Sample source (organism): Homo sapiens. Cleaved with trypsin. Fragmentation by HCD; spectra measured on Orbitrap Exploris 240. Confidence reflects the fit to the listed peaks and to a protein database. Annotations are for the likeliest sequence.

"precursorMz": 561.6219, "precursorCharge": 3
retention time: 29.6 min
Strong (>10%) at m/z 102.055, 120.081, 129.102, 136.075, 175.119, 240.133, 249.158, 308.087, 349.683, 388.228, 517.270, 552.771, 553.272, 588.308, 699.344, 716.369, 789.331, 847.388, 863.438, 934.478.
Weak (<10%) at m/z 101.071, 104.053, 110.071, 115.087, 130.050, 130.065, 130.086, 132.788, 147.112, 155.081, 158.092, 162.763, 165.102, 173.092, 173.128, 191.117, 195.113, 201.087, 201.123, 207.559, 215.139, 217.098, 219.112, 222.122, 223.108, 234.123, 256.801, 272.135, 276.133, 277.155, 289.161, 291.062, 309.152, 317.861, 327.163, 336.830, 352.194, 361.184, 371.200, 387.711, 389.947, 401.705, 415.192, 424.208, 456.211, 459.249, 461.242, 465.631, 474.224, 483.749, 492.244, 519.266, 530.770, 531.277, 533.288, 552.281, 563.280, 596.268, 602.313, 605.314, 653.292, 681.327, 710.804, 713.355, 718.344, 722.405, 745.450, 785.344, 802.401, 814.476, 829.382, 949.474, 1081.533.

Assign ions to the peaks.
y1 (175.119), y2 (289.161), y3 (388.228), y4 (517.270), y5 (588.308), y6 (716.369), y7 (863.438), y8 (934.478), y9 (1081.533), y10++ (605.314), y12++ (713.355), b3++ (173.092), b4 (474.224), b5 (602.313), y1-NH3 (158.092), y2-NH3 (272.135), y3-NH3 (371.200), y6-NH3 (699.344), y6-H2O++ (349.683), b2-H2O (240.133), b3-H2O (327.163), b4-H2O (456.211), b7-H2O (802.401), b7-H2O++ (401.705), b8-H2O (949.474), a1 (102.055), internal-FA-CO (191.117), internal-AE (201.087), internal-FA (219.112), internal-FQ (276.133), internal-SEKF (492.244), imm Q (101.071), imm F (120.081)

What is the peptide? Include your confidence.
1) EKSEKFAFQAEVNR | 99%

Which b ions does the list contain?
b3, b4 and b5.

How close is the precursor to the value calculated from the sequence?
The expected m/z is 561.6214, making the error +0.9 ppm.

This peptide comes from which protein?
Endoplasmin (HSP90B1, P14625), residues 71 to 84.